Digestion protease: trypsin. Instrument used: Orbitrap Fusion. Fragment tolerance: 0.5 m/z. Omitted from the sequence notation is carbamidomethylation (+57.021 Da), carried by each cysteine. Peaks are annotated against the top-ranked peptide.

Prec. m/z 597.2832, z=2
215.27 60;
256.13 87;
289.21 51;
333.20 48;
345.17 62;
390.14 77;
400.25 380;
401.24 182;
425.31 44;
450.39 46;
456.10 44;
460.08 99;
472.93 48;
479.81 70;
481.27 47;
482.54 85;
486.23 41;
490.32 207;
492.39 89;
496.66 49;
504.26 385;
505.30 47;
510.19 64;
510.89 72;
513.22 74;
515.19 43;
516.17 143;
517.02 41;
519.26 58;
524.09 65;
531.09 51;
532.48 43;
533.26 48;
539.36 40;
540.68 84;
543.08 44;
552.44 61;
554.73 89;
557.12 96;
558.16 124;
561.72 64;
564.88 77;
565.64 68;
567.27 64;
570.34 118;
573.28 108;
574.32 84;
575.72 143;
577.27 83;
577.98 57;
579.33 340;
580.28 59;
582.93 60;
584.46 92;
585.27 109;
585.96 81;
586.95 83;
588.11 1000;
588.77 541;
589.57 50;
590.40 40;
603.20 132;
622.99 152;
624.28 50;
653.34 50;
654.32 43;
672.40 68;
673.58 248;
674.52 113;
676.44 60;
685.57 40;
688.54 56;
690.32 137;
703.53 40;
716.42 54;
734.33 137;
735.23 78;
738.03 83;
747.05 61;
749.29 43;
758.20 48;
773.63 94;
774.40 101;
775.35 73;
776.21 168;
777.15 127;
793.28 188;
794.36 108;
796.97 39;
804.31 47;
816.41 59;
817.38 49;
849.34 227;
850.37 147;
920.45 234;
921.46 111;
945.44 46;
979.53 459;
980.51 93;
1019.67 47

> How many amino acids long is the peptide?
12 residues.

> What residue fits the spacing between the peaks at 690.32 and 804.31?
With a residue mass of 114.04, asparagine (N) matches the gap of 113.99.

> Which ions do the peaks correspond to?
y3 (289.21), y4 (390.14), y5 (504.26), y6 (603.20), y7 (734.33), y8 (849.34), y9 (920.45), b4 (345.17), b5 (460.08), b7 (690.32), b8 (804.31), y5-H2O (486.23), y6-H2O (585.27), y7-H2O (716.42), b3-H2O (256.13), b6-H2O (573.28), b10-NH3 (945.44), precursor-H2O²⁺ (588.11), y5+i (505.30), y7+i (735.23), y8+i (850.37), y9+i (921.46)

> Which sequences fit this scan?
SSVADMVNTGGR, probability 99%